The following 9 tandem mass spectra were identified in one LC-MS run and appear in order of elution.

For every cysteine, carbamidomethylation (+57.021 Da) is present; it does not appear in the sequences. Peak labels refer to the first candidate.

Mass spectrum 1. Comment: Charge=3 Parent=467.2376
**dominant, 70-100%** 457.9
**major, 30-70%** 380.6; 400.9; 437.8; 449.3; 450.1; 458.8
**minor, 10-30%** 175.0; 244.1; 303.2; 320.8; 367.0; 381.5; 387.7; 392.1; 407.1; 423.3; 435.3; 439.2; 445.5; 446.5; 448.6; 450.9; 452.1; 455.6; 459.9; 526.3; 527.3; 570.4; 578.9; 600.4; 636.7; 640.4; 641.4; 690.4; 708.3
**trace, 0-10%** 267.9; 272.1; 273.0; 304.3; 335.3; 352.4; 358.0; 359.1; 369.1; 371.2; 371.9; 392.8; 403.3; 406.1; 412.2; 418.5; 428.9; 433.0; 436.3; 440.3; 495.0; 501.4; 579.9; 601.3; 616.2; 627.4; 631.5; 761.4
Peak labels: 380.6 -> b7²⁺; 437.8 -> b8²⁺; 400.9 -> y8²⁺; 578.9 -> b12²⁺; 640.4 -> y7; 526.3 -> y6; 600.4 -> b6; 320.8 -> y7²⁺; 636.7 -> y13²⁺; 244.1 -> y2; 627.4 -> b13²⁺ or y13-H2O²⁺; 412.2 -> y4; 495.0 -> b10²⁺
Interpretation: KAGTEICNGGPAPK - 0.99
Mass error: -1.1 ppm
Intensity explained: 24%
Bonds covered: 6 of 13

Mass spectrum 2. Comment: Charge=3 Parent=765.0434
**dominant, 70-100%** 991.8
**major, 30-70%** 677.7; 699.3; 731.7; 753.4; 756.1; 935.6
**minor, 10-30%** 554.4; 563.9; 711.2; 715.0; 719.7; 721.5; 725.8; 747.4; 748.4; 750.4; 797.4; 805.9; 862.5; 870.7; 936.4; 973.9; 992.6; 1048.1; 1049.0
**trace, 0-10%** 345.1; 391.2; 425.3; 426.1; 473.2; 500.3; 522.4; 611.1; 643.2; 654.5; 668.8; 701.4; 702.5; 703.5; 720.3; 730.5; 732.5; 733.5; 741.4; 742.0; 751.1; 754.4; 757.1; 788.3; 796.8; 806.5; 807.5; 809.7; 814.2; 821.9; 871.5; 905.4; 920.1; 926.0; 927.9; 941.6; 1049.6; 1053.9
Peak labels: 991.8 -> y17²⁺; 699.3 -> y18³⁺; 677.7 -> y12²⁺; 731.7 -> y19³⁺; 870.7 -> y15²⁺; 805.9 -> y14²⁺; 1048.1 -> y18²⁺; 554.4 -> b5; 741.4 -> y13²⁺; 425.3 -> b4
Interpretation: TPIIEEEQNNSANTQKHPSR - 0.90
Mass error: -0.5 ppm
Intensity explained: 35%
Bonds covered: 8 of 19

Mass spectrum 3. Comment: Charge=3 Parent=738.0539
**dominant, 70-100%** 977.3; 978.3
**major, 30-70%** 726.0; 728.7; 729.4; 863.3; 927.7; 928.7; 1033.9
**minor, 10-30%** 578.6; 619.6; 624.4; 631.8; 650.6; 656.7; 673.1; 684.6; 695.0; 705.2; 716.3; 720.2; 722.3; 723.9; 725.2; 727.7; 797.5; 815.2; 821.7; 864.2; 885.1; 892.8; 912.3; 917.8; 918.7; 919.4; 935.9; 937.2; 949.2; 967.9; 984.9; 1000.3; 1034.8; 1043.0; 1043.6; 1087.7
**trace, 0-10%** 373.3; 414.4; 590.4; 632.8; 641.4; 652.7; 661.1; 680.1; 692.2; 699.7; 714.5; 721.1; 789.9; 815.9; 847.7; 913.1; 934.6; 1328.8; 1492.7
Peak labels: 977.3 -> y18²⁺; 927.7 -> y17²⁺; 863.3 -> y16²⁺; 1033.9 -> b19²⁺; 815.2 -> b14²⁺; 935.9 -> b17²⁺; 656.7 -> b18³⁺; 797.5 -> y15²⁺; 934.6 -> y9-NH3; 414.4 -> y4
Interpretation: MKVEMEQGLSKETHAVAPVK - 0.90
Mass error: +0.3 ppm
Intensity explained: 27%
Bonds covered: 9 of 19

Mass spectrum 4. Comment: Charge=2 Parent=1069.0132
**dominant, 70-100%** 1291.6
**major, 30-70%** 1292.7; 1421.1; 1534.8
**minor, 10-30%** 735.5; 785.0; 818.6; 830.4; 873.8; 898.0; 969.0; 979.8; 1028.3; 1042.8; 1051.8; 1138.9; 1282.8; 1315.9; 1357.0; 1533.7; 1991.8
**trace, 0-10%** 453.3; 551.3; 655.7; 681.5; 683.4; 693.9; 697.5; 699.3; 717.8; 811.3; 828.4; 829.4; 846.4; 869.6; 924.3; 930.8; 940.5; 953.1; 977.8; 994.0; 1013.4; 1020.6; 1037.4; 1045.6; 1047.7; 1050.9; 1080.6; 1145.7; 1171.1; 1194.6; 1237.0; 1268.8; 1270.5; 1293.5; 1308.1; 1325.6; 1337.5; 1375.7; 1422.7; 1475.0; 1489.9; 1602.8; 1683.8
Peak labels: 1291.6 -> y12; 1292.7 -> y12 M+1; 1421.1 -> y13; 735.5 -> y6; 1533.7 -> y14; 818.6 -> a8; 846.4 -> b8; 829.4 -> b8-NH3; 1683.8 -> b17-H2O; 1194.6 -> y11; 1602.8 -> b16; 699.3 -> b7-H2O; 1489.9 -> b15; 828.4 -> b8-H2O; 953.1 -> y18²⁺
Interpretation: MTANSVLEPGSSEVSLVCEK - 0.90
Mass error: +1.9 ppm
Intensity explained: 39%
Bonds covered: 8 of 19

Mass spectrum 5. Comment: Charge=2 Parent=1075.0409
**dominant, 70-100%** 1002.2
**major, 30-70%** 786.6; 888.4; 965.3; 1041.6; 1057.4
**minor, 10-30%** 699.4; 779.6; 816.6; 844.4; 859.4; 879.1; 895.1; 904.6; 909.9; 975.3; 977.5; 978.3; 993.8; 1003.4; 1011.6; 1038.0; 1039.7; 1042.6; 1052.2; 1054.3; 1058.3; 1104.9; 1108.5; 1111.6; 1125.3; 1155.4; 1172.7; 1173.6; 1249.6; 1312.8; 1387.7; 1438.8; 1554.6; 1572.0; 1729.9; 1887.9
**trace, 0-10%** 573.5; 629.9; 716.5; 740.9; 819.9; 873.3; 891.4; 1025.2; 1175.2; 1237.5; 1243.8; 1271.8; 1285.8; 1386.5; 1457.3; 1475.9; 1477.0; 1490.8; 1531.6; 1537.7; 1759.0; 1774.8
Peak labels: 1002.2 -> b18²⁺; 786.6 -> y14²⁺; 888.4 -> b16²⁺; 1041.6 -> y9; 1172.7 -> y10; 1042.6 -> y9 M+1; 977.5 -> b9; 975.3 -> y17²⁺; 1173.6 -> y10 M+1; 1108.5 -> b10; 1572.0 -> y14; 699.4 -> y6-NH3; 1887.9 -> b17; 1271.8 -> y11; 716.5 -> y6; 1774.8 -> b16
Interpretation: SIMMDGKDVMPEVNKVLDK - 0.99
Mass error: +2.0 ppm
Intensity explained: 37%
Bonds covered: 9 of 18

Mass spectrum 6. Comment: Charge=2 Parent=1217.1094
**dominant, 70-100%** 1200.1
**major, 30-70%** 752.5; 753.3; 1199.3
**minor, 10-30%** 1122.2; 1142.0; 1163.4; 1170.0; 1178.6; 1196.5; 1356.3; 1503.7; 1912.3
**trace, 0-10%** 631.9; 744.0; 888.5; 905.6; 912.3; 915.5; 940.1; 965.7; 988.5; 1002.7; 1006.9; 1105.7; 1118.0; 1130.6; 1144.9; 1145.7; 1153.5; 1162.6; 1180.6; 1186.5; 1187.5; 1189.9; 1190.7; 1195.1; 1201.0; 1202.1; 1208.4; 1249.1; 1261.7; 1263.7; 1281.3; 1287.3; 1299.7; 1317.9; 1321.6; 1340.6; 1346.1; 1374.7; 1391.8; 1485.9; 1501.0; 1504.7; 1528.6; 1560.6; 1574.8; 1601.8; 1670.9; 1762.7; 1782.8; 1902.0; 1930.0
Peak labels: 752.5 -> y13²⁺; 1503.7 -> y13; 1504.7 -> y13 M+1; 1902.0 -> a17; 1930.0 -> b17; 905.6 -> y8; 1261.7 -> y11; 1782.8 -> b16-H2O; 912.3 -> b8-H2O; 888.5 -> y8-NH3; 1528.6 -> b13; 1601.8 -> y14-NH3
Interpretation: QLQALTCDLESLRGTNESLER - 0.90
Mass error: +3.2 ppm
Intensity explained: 17%
Bonds covered: 4 of 20

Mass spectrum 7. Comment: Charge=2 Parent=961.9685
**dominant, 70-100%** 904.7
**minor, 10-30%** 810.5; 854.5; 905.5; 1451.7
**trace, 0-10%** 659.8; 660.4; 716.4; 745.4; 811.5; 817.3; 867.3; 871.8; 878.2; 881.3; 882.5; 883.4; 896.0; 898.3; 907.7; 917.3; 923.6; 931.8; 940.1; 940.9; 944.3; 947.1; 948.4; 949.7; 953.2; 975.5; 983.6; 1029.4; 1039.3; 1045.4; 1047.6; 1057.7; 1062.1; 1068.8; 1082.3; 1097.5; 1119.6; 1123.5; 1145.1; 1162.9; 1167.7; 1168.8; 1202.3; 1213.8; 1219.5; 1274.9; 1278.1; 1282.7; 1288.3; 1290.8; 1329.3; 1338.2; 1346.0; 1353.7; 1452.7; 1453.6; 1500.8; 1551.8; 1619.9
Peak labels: 904.7 -> y15²⁺; 1451.7 -> y12; 1452.7 -> y12 M+1; 1500.8 -> b13; 1353.7 -> b12; 716.4 -> b6; 1282.7 -> b11
Interpretation: DRTVPFCSTFAAFFTR - 0.90
Mass error: +4.1 ppm
Intensity explained: 35%
Bonds covered: 6 of 15

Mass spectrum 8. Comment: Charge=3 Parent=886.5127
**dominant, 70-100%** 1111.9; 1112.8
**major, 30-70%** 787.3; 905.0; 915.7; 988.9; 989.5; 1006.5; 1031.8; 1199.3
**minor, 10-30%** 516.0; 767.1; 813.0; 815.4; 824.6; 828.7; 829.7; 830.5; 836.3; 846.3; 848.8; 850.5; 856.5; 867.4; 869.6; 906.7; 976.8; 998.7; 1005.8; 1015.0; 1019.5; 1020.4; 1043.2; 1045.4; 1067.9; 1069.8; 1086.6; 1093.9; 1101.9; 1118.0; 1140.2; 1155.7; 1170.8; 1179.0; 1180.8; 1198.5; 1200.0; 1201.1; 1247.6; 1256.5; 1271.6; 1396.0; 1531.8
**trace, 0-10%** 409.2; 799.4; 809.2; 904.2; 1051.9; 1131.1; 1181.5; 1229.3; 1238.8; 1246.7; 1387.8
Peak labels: 1111.9 -> y22²⁺; 915.7 -> b18²⁺; 988.9 -> b10; 787.3 -> y23³⁺; 998.7 -> y10; 1531.8 -> b15; 1256.5 -> b25²⁺; 828.7 -> y8; 1005.8 -> y20²⁺; 906.7 -> b18-H2O²⁺; 1043.2 -> b21²⁺; 1101.9 -> b11
Interpretation: AVQHPDGLAVLGIFLKIGPASQGLQK - 0.90
Mass error: +3.7 ppm
Intensity explained: 27%
Bonds covered: 10 of 25

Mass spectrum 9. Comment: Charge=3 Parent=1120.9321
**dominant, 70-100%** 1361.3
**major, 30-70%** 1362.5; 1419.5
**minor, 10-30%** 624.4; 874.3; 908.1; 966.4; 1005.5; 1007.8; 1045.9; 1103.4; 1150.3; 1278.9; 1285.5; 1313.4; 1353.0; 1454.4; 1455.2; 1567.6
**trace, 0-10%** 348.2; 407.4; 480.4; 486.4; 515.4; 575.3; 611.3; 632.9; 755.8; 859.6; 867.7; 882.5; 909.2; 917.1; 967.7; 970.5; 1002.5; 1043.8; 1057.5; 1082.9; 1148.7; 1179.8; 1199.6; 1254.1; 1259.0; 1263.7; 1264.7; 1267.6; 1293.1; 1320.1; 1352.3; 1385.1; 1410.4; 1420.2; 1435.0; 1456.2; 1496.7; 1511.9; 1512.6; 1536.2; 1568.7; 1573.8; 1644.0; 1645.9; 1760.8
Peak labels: 1361.3 -> y25²⁺; 1007.8 -> y28³⁺; 908.1 -> y25³⁺ or y16-H2O²⁺; 1454.4 -> y27²⁺; 1567.6 -> y29²⁺; 966.4 -> b10; 1148.7 -> y10; 917.1 -> y16²⁺; 967.7 -> y17²⁺; 1644.0 -> b16; 1263.7 -> y11; 859.6 -> y15²⁺; 1352.3 -> y25-H2O²⁺
Interpretation: VQLLADPTGAFGKETDLLLDDSLVSLFGNRR - 0.90
Mass error: +0.6 ppm
Intensity explained: 31%
Bonds covered: 10 of 30

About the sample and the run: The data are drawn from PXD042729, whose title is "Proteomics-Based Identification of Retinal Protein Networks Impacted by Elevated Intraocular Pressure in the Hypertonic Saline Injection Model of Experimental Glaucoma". The origin of the sample is Rattus norvegicus. Proteolysis: trypsin. The experiment used LTQ Orbitrap Velos as its mass spectrometer. Low-resolution MS/MS; allow 0.5 m/z on fragment masses.